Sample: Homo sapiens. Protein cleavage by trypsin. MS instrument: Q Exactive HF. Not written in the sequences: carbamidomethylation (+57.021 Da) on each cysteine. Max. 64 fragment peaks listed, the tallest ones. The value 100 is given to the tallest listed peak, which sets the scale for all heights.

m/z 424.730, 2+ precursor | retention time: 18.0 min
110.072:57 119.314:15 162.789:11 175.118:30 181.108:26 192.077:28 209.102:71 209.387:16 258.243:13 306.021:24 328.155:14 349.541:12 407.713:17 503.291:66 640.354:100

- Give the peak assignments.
  175.118 → y1
503.291 → y4
640.354 → y5
209.102 → b2
328.155 → b3-H2O
181.108 → a2
110.072 → imm H

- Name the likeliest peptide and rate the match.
    AHHSQLR (95%)

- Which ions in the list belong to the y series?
  y1, y4 and y5.

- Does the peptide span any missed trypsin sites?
  No missed cleavages.

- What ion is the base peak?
  The signal at m/z 640.354 corresponds to y5, namely the last 5 residues (HSQLR), charge 1+.